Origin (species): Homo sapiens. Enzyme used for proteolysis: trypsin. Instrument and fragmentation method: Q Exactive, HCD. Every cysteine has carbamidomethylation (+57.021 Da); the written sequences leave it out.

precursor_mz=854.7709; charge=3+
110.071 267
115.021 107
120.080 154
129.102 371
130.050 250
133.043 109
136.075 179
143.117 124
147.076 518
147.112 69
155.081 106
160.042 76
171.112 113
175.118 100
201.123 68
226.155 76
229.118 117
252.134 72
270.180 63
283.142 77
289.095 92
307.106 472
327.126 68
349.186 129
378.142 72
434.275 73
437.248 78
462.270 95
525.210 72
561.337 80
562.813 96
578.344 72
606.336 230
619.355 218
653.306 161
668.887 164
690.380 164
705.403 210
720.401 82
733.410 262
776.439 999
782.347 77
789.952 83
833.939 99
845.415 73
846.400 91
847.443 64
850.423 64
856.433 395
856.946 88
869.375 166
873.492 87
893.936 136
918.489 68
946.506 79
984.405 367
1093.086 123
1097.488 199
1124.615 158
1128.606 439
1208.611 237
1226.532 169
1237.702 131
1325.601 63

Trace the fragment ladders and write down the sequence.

Given a precursor m/z of 854.7709 and a charge of 3+, the neutral mass equals 2561.291 Da.

Stepping through the y ions from the C-terminus, beginning from water plus a proton (19.018):
y1 147.076: +128.058 = Q
y2 307.106: +160.030 = C(+57.02)
y3 378.142: +71.036 = A
y4 525.210: +147.068 = F
y5 653.306: +128.096 = K
y6 782.347: +129.041 = E
y7 869.375: +87.028 = S
y8 984.405: +115.030 = D
y9 1097.488: +113.083 = L/I
y10 1226.532: +129.044 = E
y11 1325.601: +99.069 = V
Mass difference, last y ion to MH+: 1236.70 = a gap of unknown composition

b ladder, starting at 1.007 for a proton, read from the N-terminus:
b2 171.112: +170.105 = maybe A + V, or G + L/I; order not shown
b3 270.180: +99.068 = V
b ion 606.336: +336.156 = a gap of unknown composition
b ion 705.403: +99.067 = V
b ion 776.439: +71.036 = A
b ion 873.492: +97.053 = P
b ion 1124.615: +251.123 = a gap of unknown composition
b ion 1237.702: +113.087 = L/I

Result: <170.105>V<336.156>VAP<251.123>LVELDSEKFACQ, incomplete where a mass is shown. Any L could be I.

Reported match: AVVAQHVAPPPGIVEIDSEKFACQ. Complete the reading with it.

AV accounts for the 170.105 gap (calc. 170.106).
AQH accounts for the 336.156 gap (calc. 336.155).
PPG accounts for the 251.123 gap (calc. 251.127).
The whole peptide comes to 2561.295 Da, against 2561.291 measured.

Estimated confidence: very high, 99%
Peak assignments:
110.071  immonium H
120.080  immonium F
130.050  y1-NH3
133.043  immonium C(cam)
143.117  a2
147.076  y1
155.081  internal-PG
171.112  b2
201.123  internal-VE-CO
229.118  internal-VE
252.134  internal-PPG
270.180  b3
289.095  y2-H2O
307.106  y2
349.186  internal-PPPG
378.142  y3
437.248  b9++
462.270  internal-PPPGI
525.210  y4
561.337  internal-PPPGIV
562.813  b12++
606.336  b6
619.355  b13++
653.306  y5
668.887  b14++
705.403  b7
733.410  b15++
776.439  b8
782.347  y6
789.952  b16++
845.415  y15++
869.375  y7
873.492  b9
893.936  y16++
946.506  b19-H2O++
984.405  y8
1093.086  b21++
1097.488  y9
1124.615  b12
1128.606  b22++
1208.611  b23++
1226.532  y10
1237.702  b13
1325.601  y11